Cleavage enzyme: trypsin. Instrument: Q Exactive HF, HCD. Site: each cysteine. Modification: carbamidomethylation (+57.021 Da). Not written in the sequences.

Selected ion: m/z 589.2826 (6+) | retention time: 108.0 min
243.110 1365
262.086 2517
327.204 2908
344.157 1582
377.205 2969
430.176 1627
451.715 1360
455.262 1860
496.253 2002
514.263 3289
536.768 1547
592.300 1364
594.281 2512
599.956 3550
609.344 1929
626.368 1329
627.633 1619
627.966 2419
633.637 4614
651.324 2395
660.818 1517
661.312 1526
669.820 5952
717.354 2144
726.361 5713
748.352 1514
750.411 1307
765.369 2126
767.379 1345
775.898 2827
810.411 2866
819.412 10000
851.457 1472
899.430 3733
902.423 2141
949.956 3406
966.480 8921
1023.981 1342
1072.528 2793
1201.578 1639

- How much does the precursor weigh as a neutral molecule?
  3529.652 Da = 6 × (m/z − 1.00728).

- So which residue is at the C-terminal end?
  K, that is, lysine.

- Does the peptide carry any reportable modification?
  Yes, it carries carbamylation on K5.

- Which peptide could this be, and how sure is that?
    LNVQK[Carbamyl]SNWEAGNTFTCSVLHEGLHNHHTEK, 0.85

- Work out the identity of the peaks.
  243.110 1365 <int. AGN>
262.086 2517 <int. TC>
327.204 2908 <b_3>
344.157 1582 <int. AGNT>
377.205 2969 <y_3>
430.176 1627 <int. NWE>
451.715 1360 <y_7++>
455.262 1860 <b_4>
496.253 2002 <y_4-H2O>
514.263 3289 <y_4>
536.768 1547 <y_9++>
592.300 1364 <?>
594.281 2512 <?>
599.956 3550 <y_15+++>
609.344 1929 <?>
626.368 1329 <b_5>
627.633 1619 <?>
627.966 2419 <?>
633.637 4614 <y_16+++>
651.324 2395 <y_5>
660.818 1517 <y_11-H2O++>
661.312 1526 <y_11-NH3++>
669.820 5952 <y_11++>
717.354 2144 <y_12-H2O++>
726.361 5713 <y_12++>
748.352 1514 <?>
750.411 1307 <?>
765.369 2126 <y_6>
767.379 1345 <y_13-NH3++>
775.898 2827 <y_13++>
810.411 2866 <b_7-NH3>
819.412 10000 <y_14++>
851.457 1472 <?>
899.430 3733 <y_15++>
902.423 2141 <y_7>
949.956 3406 <y_16++>
966.480 8921 <?>
1023.981 1342 <?>
1072.528 2793 <y_9>
1201.578 1639 <y_10>

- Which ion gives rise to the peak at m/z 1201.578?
  Ion y_10 is the peak at m/z 1201.578: the last 10 residues (EGLHNHHTEK), charge 1+.

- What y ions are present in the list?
  y3, y4, y5, y6, y7, y9, y10, y11, y12, y13, y14, y15 and y16.

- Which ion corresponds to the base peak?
  That peak, m/z 819.412, is y_14++: the last 14 residues (SVLHEGLHNHHTEK), charge 2+.